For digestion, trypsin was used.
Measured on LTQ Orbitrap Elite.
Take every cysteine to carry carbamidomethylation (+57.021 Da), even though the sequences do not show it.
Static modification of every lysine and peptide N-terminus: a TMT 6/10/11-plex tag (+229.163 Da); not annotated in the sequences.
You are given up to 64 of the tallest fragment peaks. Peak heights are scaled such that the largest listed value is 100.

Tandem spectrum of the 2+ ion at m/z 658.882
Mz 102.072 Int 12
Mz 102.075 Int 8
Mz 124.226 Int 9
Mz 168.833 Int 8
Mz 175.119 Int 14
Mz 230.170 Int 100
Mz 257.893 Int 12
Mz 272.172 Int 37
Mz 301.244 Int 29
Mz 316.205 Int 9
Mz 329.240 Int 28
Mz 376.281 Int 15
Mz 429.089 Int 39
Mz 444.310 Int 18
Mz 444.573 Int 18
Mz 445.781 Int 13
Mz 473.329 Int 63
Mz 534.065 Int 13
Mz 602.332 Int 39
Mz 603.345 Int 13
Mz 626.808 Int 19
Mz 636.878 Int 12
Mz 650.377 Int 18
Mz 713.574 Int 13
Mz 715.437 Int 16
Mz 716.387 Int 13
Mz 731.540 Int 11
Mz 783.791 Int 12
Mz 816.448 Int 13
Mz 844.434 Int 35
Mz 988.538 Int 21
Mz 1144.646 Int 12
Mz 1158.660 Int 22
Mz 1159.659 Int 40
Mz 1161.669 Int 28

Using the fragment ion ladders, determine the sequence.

The precursor ion (m/z 658.882, charge 2+) has a neutral mass of 1315.749 Da.

y ladder as read from the C-terminus, with water plus a proton (19.018) as the base:
y1 376.281: +357.263 = K(+229.16)
y2 473.329: +97.048 = P
y4 715.437: +242.108 = a gap that may be E + L/I, or N + Q (this step gives no order)
y ion 988.538: +273.101 = a gap that may be C(+57.02) + L/I, or S + W (this step gives no order)
Interval from the last y ion to the full peptide (MH+): 328.22 = V with the terminal +229.16

b series (read from the N-terminus; start 1.007, a proton):
b1 329.240: +328.233 = V with the terminal +229.16
b ion 602.332: +273.092 = a gap that may be S + W (this step gives no order)
b ion 716.387: +114.055 = N
b ion 844.434: +128.047 = Q
Last b ion to whole peptide (MH+, less water): 454.31 = a gap that may be K(+229.16) + P (this step gives no order)

That gives V<273.092>NQPK; these steps do not settle the rest.

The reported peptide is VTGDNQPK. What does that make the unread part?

Gap 273.092 -> TGD (273.096)
Total: 1315.750 Da calculated, 1315.749 Da from the precursor.

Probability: 0.99
Explained peaks: 376.281 (y1) | 473.329 (y2) | 715.437 (y4) | 988.538 (y7) | 329.240 (b1) | 602.332 (b4) | 716.387 (b5) | 844.434 (b6) | 301.244 (a1) | 816.448 (a6) | 650.377 (prec-NH3(2+)) | 230.170 (intact tag)